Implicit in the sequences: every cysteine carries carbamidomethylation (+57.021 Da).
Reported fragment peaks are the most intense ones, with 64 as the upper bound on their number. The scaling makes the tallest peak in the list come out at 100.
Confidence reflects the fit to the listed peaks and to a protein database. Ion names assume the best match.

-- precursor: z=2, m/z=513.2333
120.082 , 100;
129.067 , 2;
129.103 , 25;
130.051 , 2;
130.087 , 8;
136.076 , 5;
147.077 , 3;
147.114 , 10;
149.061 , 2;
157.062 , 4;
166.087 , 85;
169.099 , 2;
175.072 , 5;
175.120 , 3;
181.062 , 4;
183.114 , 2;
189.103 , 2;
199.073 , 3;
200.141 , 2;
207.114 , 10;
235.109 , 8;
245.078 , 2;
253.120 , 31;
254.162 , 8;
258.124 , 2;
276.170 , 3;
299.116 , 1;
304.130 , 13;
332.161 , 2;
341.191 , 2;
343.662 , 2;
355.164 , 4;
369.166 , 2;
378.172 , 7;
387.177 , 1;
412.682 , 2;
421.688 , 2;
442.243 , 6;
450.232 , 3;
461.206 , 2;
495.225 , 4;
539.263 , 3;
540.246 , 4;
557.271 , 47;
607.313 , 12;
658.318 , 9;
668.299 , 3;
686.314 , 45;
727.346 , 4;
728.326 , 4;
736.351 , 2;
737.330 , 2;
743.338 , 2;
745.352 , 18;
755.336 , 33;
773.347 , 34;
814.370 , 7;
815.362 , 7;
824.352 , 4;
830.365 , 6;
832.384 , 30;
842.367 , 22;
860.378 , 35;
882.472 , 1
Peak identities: y1 166.087, y2 253.120, b2 254.162, b3 341.191, b4 442.243, b5 557.271, b6 686.314, b6++ 343.662, b7 773.347, b7++ 387.177, b8 860.378, y2-H2O 235.109, b5-H2O 539.263, b5-NH3 540.246, b6-H2O 668.299, b7-H2O 755.336, b7-H2O++ 378.172, b8-H2O 842.367, b8-H2O++ 421.688, a6 658.318, a7 745.352, a8 832.384, int SS-CO 147.077, int SS-H2O 157.062, int SS 175.072, int DE 245.078, immonium F 120.082
Rank 1: RPSTDESSF
Probability correct: 0.99
Elemental formula: C42H64N12O18
Calculated monoisotopic mass: 1024.4462 Da
Error: +5.7 ppm
Intensity explained: 76%
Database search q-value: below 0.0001
Stretches of unproven order: R1-P2

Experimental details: Species of origin: Arabidopsis thaliana. Soluble proteins from ground 6 DAS seedlings in HEPES buffer, short SDS-PAGE, in-gel trypsin digestion; nanoLC on a 40 cm C18 column, 60 min gradient, Q Exactive HF DDA (top 30). Digested with trypsin.